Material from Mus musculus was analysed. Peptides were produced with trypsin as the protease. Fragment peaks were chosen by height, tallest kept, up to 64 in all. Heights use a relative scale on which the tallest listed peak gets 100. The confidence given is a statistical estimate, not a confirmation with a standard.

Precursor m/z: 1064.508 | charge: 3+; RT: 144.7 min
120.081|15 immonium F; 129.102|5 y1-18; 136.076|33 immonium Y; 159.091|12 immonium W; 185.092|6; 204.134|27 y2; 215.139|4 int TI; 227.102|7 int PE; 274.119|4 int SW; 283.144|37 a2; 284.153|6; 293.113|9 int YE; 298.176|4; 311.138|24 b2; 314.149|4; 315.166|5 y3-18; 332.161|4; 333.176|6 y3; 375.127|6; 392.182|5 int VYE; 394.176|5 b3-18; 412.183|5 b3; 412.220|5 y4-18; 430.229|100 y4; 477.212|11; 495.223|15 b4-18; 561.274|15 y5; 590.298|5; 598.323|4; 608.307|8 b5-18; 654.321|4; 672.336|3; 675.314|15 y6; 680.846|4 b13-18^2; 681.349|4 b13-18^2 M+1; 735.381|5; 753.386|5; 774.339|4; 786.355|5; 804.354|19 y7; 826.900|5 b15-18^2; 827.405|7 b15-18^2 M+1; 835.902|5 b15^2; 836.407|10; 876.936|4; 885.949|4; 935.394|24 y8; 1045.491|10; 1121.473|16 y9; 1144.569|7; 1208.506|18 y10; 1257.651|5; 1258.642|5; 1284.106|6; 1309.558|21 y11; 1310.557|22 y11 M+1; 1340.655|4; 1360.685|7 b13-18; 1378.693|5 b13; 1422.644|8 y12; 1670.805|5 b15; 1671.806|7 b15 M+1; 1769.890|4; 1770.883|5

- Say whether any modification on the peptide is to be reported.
  None to report.

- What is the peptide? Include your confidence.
  YFTTIGTLSGHTVYEVITSWMENMPEGK, very strong, 99%

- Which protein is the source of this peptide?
  Amino acid transporter heavy chain SLC3A1 (Slc3a1, Q91WV7), residues 411 to 438.

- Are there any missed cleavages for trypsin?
  None present.